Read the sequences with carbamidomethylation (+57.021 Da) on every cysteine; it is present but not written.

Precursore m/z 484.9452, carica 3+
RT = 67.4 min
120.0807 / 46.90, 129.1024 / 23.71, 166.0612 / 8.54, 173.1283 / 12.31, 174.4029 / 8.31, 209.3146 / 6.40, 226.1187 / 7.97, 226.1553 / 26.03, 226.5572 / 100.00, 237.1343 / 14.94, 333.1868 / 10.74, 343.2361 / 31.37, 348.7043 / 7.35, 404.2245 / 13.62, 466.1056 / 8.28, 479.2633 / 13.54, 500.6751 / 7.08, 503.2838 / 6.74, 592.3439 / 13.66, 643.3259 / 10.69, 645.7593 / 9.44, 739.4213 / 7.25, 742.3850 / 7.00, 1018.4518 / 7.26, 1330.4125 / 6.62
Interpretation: VHLELFGTGGVPKV
ID confidence: probable
Mods: none | Theoretical neutral mass: 1451.8136 Da | Precursor error: +0.1 ppm | Bond coverage: 5 of 13 | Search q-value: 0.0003 | Measured neutral mass: 1451.814 Da | Stretches of unproven order: V1-H2, L3-E4, G7-V11, P12-V14
What each peak is: 120.0807 is imm(F) | 237.1343 is b2 | 343.2361 is y3 | 348.7043 is y8-18^2+ | 479.2633 is b4 | 592.3439 is b5 | 739.4213 is b6

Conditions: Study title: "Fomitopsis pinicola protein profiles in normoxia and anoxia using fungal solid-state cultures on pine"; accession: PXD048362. organism=Fomitopsis pinicola. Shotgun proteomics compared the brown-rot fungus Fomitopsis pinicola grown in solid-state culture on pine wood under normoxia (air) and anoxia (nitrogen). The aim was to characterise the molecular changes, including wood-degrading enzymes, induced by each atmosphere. Proteins were subjected to digestion with trypsin. Instrument of acquisition: Orbitrap Exploris 480.